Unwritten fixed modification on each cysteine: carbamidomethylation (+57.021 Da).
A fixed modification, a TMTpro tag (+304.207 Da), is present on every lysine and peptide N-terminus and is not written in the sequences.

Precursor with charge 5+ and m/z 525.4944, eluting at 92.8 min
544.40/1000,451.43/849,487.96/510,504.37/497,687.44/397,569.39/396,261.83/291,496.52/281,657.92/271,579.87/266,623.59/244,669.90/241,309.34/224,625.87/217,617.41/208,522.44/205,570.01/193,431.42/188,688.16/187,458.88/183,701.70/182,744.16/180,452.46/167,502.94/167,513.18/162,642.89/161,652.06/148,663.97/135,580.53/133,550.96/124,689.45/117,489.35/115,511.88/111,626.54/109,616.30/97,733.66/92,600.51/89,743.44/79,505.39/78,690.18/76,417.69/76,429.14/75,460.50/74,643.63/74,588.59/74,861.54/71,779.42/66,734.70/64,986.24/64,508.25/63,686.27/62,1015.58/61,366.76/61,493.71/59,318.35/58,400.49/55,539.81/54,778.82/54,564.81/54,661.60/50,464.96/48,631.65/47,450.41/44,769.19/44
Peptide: AGAIDELLASGALDDQSGLAK (confident, 99%)
Modifications: only the fixed ones; Chemical formula: C101[13C]14H193N25[15N]4O39; Mass error: -0.2 ppm; Share of listed intensity explained: 56%
Peaks accounted for: 261.83: y(2)^2, 318.35: y(3)^2, 451.43: y(1), 452.46: y(1) 13C, 487.96: b(7)^2, 504.37: b(3), 511.88: y(7)^2, 522.44: y(2), 544.40: b(8)^2, 569.39: y(8)^2, 617.41: b(4), 623.59: b(10)^2, 625.87: y(9)^2, 642.89: b(11)-18^2, 652.06: b(11)^2, 661.60: y(10)^2, 687.44: b(12)^2, 690.18: y(11)^2, 733.66: y(12)^2, 744.16: b(13)^2, 769.19: y(13)^2, 779.42: y(5), 861.54: b(6), 986.24: b(18)-18^2

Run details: Source species: Streptomyces venezuelae. Experimental condition: strain: NRRL B-65442; material: mycelium from agar colonies; time: 5 days; mixed channels: wild type and mtrA deletion, each on MYM agar and R2YE agar; genome: NZ_CP018074.1. Proteolysis: trypsin. Instrument: Orbitrap Eclipse (fragmentation by CID). Expect fragment mass errors of up to 0.5 m/z.